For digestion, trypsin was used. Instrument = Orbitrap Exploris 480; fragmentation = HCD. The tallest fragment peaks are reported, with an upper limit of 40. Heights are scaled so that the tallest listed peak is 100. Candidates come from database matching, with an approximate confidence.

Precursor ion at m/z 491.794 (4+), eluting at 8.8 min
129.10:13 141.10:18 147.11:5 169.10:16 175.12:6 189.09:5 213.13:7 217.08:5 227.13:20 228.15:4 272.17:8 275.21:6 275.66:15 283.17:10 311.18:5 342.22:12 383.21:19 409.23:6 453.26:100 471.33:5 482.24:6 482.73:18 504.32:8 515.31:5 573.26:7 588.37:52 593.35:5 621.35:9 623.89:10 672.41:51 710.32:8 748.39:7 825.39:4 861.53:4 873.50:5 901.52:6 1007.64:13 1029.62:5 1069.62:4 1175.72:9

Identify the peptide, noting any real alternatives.
1. RAPQPAPAPAPSRPVPVKK, firm

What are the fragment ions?
129.10 is y1-H2O, 141.10 is int(AP-CO), 147.11 is y1, 169.10 is int(AP), 227.13 is b4++, 228.15 is b2, 275.21 is y2, 275.66 is b5++, 311.18 is b6++, 453.26 is b4, 471.33 is y4, 504.32 is y9++, 588.37 is y11++, 593.35 is a6, 621.35 is b6, 623.89 is y12++, 672.41 is y13++, 1007.64 is y9, 1175.72 is y11

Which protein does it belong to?
Translation initiation factor IF-2 (infB, B2UQQ3), residues 26 to 44.

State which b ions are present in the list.
b2, b4, b5 and b6.

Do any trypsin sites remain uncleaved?
2 altogether: after R1 and K18.

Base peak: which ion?
For m/z 453.26, the assignment is b4: the first 4 residues (RAPQ), charge 1+.